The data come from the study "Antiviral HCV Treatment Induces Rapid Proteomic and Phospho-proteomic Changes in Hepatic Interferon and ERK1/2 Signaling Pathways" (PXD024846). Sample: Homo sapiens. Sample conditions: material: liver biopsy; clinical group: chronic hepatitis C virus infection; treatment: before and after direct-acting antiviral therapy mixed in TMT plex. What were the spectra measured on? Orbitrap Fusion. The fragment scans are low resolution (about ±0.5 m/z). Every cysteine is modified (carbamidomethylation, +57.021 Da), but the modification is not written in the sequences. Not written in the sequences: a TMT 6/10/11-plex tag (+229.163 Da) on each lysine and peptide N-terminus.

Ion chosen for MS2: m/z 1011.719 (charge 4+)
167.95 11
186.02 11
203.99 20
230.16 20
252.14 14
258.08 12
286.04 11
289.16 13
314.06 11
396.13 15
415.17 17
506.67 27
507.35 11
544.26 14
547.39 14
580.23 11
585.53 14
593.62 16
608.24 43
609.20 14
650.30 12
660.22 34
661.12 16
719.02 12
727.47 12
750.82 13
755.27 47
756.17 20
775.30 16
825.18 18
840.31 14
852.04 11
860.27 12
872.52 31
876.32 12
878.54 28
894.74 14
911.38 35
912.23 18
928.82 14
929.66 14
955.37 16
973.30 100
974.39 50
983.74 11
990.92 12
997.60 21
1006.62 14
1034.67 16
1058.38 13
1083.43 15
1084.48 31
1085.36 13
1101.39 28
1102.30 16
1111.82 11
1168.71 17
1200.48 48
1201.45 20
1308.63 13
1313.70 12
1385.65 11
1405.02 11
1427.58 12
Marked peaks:
660.22 y5
775.30 y6 +D
876.32 y7 +T
973.30 y8 +P
1101.39 y9 +Q
1200.48 y10 +V
1313.70 y11 +I
1427.58 y12 +N
608.24 b4
755.27 b5 +F
1111.82 b17^2+
1168.71 b18^2+ +I
955.37 y8-18
1083.43 y9-18
1058.38 b8-18
580.23 a4
289.16 y2 or a1
911.38 y16^2+ or b7-18
1006.62 b16-98^2+ or y26-98^3+
609.20 b4 iso1
661.12 y5 iso1
756.17 b5 iso1
974.39 y8 iso1
1102.30 y9 iso1
1201.45 y10 iso1
Peptide call: SSGFFSSFEES[Phospho]DIENHLISGHNIVQPTDIEENR 0.45; or SSGFFSS[Phospho]FEESDIENHLISGHNIVQPTDIEENR 0.25; or SSGFFSSFEESDIENHLIS[Phospho]GHNIVQPTDIEENR 0.15; or SSGFFS[Phospho]SFEESDIENHLISGHNIVQPTDIEENR 0.15
The fragments leave the site open.
Source protein: TBC1 domain family member 1 (TBC1D1, Q86TI0)
Residues: 257-289
Organism: Homo sapiens